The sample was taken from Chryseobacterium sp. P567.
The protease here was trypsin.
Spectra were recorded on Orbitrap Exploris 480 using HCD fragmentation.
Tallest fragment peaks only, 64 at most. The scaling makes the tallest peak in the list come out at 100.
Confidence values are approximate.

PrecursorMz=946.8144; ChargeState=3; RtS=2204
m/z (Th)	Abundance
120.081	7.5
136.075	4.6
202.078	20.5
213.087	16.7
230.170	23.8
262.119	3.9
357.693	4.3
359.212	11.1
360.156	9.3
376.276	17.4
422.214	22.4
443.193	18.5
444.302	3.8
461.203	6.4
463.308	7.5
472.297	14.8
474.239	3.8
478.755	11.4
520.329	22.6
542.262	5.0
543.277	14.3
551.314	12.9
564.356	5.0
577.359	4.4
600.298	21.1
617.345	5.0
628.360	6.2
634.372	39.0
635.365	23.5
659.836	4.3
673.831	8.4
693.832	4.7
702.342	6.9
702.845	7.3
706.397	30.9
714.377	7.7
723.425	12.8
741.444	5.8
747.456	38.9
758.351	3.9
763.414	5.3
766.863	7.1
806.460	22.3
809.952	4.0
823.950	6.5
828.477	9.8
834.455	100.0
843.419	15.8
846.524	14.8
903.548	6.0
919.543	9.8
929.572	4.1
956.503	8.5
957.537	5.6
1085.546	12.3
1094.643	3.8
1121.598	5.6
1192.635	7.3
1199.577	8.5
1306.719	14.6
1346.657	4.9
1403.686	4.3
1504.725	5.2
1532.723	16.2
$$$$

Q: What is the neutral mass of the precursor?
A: The calculation (m/z − 1.00728) × 3 returns 2837.421 Da.

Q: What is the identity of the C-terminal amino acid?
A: K, that is, lysine.

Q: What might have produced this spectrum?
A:
1. [TMT6plex]-PSHYELENFGEPDFTVINGSK[TMT6plex] - near certain

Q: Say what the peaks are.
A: 120.081: Imm-F; 136.075: Imm-Y; 213.087: internal PD; 230.170: cleaved tag; 262.119: internal NF; 357.693: b(4)++; 360.156: internal PDF; 376.276: y(1); 422.214: b(5)++; 461.203: internal PDFT; 463.308: y(2); 478.755: b(6)++; 520.329: y(3); 543.277: b(7)++; 551.314: b(3); 600.298: b(8)++; 617.345: y(4)-NH3; 634.372: y(4); 673.831: b(9)++; 693.832: b(10)-NH3++; 702.342: b(10)++; 702.845: b(10)++ 13C; 714.377: b(4); 747.456: y(5); 758.351: b(11)-NH3++; 766.863: b(11)++; 843.419: b(5); 846.524: y(6); 956.503: b(6); 1085.546: b(7); 1094.643: y(8); 1192.635: y(9)-NH3; 1306.719: y(10); 1346.657: b(9); 1403.686: b(10); 1504.725: a(11); 1532.723: b(11)